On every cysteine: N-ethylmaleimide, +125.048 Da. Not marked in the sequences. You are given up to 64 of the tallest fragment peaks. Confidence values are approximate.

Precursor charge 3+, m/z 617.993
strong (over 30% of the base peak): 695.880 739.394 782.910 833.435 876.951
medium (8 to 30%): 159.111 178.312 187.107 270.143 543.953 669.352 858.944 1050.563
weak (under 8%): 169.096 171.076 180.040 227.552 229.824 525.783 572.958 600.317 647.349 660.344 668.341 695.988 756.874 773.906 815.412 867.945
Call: VSTSSPSRPPPVQQTQR
Estimated probability: 99%
Modifications: none
Calculated monoisotopic mass: 1850.9599 Da
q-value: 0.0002
Source protein: Proteophosphoglycan ppg4 (FGENESH: predicted gene_16.146, A0A0K3CNP3)
Residues: 5-21
Taxon: Rhodotorula toruloides
Measured neutral mass: 1850.957 Da
Identified fragments: a2 (159.111), b2-H2O (169.096), b2 (187.107), b3-H2O (270.143), y9 2+ (525.783), y11 2+ (647.349), y5 (660.344), y12 2+ (695.880), y13 2+ (739.394), y14-H2O 2+ (773.906), y14 2+ (782.910), y15 2+ (833.435), y16-H2O 2+ (867.945), y16 2+ (876.951), y9 (1050.563)

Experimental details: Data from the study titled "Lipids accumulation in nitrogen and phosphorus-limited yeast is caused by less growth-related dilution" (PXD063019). The study's record names Yarrowia lipolytica and Rhodotorula toruloides. Experimental condition: strain: IFO0880; material: cells; method: label-free data-dependent acquisition, Orbitrap Fusion Lumos. Proteolysis: trypsin. The experiment used HCD for fragmentation.